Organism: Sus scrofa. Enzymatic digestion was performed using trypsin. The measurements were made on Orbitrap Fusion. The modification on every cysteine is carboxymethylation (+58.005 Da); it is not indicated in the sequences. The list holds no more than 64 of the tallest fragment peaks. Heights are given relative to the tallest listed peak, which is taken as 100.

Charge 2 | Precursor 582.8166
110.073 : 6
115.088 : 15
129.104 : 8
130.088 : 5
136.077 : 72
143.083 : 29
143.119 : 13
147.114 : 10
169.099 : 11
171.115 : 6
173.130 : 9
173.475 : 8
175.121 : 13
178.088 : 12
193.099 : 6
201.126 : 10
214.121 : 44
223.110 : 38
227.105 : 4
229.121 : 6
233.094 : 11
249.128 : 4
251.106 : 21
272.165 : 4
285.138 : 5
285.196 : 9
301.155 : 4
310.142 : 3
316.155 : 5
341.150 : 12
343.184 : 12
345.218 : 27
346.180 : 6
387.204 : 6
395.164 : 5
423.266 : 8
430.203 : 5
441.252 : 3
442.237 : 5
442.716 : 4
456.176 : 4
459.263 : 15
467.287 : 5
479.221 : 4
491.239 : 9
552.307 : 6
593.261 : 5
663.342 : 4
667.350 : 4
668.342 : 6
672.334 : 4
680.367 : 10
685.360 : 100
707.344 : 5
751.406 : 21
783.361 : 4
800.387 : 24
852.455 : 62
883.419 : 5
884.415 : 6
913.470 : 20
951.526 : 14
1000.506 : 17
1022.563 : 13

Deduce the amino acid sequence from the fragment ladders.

The neutral mass calculated from the precursor m/z 582.8166 and charge 2+ is 1163.619 Da.

y series from the C-terminal end, starting value H2O + H+ (19.018):
y1 147.114: +128.096 = K
y3 423.266: +276.152 = a gap, perhaps L/I + Y
y4 552.307: +129.041 = E
y5 680.367: +128.060 = Q
y6 751.406: +71.039 = A
y7 852.455: +101.049 = T
y8 951.526: +99.071 = V
y9 1022.563: +71.037 = A
The gap from the last y ion to the whole peptide (MH+) is 142.06, which corresponds to possibly A + A

We read the b series from the N-terminus, starting from a proton (1.007):
b2 143.083: +142.076 = possibly A + A
b3 214.121: +71.038 = A

Reading, N- to C-terminus: [142.076]AVTAQE[276.152]K (unresolved stretches are given as masses).

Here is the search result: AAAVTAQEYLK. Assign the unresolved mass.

AA weighs 142.074, for the gap of 142.076.
YL weighs 276.147, for the gap of 276.152.
Calculated mass 1163.619 Da; observed 1163.619 Da.

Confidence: secure, 99%
Fragment matches: a2 = 115.088, y1-18 = 129.104, y1-17 = 130.088, imm. Y = 136.077, b2 = 143.083, y1 = 147.114, b3 = 214.121, AVT internal = 272.165, TAQ internal = 301.155, y3 = 423.266, y4 = 552.307, y5-17 = 663.342, y5 = 680.367, y6 = 751.406, y7 = 852.455, y8 = 951.526, y9 = 1022.563
Probable second peptide in the scan: YSLDPENPTK (2+, m/z 582.28): b2 = 251.106, y3 = 345.218, y4 = 459.263, b4 = 479.221, y6 = 685.360, y7 = 800.387, y8 = 913.470, y9 = 1000.506